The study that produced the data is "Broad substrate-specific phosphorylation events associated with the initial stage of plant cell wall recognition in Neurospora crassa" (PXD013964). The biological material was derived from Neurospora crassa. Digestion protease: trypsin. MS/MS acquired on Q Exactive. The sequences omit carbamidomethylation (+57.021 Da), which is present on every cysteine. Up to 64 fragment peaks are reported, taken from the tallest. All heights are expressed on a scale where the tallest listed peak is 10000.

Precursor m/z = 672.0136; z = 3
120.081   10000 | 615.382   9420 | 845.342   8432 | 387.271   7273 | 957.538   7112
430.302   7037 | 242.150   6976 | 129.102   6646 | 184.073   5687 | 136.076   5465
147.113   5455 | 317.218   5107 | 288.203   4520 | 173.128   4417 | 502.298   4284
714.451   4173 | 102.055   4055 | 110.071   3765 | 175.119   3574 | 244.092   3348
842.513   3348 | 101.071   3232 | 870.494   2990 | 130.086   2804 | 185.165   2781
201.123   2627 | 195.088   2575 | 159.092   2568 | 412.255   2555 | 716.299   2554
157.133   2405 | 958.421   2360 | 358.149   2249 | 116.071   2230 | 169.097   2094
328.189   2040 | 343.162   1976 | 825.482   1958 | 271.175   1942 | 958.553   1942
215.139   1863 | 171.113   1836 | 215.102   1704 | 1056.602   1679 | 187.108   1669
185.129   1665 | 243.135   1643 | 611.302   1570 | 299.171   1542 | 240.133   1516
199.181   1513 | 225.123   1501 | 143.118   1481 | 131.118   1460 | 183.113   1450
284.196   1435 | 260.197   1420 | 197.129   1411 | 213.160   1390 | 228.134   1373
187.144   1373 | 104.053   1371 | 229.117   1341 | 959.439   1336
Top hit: GHYTEGAELVDQVLD(me)VVR [0.35]; or GHYTEGAELVDQVLDVVR(me) [0.25]
The fragments leave the site open.
Identified fragments for the first candidate:
ion	m/z
y1+	175.119
y4+	502.298
y5+	615.382
y6+	714.451
y7+	842.513
y8+	957.538
y9+	1056.602
b2+	195.088
b3+	358.149
b7+	716.299
b8+	845.342
b9+	958.421
y7-NH3+	825.482
int(LVD)	328.189
int(VDQ)	343.162
imm. Q	101.071
imm. E	102.055
imm. H	110.071
imm. Y	136.076